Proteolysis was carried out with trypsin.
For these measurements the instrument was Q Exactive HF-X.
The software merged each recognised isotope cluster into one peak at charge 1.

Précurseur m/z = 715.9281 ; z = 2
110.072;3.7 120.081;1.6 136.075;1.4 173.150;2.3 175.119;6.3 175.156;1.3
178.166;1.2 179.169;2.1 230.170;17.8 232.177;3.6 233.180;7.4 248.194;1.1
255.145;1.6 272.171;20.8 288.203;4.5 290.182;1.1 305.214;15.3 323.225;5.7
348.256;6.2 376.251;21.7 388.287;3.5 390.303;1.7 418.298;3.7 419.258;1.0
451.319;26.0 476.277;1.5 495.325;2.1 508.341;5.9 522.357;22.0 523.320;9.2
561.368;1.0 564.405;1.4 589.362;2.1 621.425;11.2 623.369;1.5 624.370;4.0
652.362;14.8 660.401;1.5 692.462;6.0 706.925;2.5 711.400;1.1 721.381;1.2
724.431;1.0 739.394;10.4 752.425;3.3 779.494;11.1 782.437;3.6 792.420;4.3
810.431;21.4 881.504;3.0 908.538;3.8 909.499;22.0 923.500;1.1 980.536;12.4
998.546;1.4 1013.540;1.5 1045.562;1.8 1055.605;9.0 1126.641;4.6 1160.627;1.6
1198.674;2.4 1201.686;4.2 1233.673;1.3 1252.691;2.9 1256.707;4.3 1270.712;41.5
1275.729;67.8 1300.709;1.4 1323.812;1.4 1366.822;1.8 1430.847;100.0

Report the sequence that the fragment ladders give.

Precursor m/z = 715.9281, charge = 2+, neutral mass = 1429.842 Da.

y series, read from the C-terminus, beginning at water plus a proton (19.018):
y1 451.319: +432.301 = K(+304.21)
y2 522.357: +71.038 = A
y3 621.425: +99.068 = V
y4 692.462: +71.037 = A
y5 779.494: +87.032 = S
y6 908.538: +129.044 = E
y7 1055.605: +147.067 = F
Taking the last y ion from MH+ leaves 375.24 = A with the terminal +304.21

b fragments, read from the N-terminus, starting with one proton (1.007):
b1 376.251: +375.244 = A with the terminal +304.21
b2 523.320: +147.069 = F
b3 652.362: +129.042 = E
b4 739.394: +87.032 = S
b5 810.431: +71.037 = A
b6 909.499: +99.068 = V
b7 980.536: +71.037 = A
MH+ minus water minus the last b ion: 432.30 = K(+304.21)

So the match is [TMTpro]-AFESAVAK[TMTpro], and its mass works out to 1429.843 Da.

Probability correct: 0.99
Fragment annotation:
120.081  imm F
305.214  tag ion
348.256  a1
376.251  b1
451.319  y1
495.325  a2
522.357  y2
523.320  b2
621.425  y3
624.370  a3
652.362  b3
692.462  y4
706.925  p-H2O 2+
711.400  a4
721.381  b4-H2O
739.394  b4
779.494  y5
782.437  a5
792.420  b5-H2O
810.431  b5
881.504  a6
908.538  y6
909.499  b6
980.536  b7
1055.605  y7
1430.847  p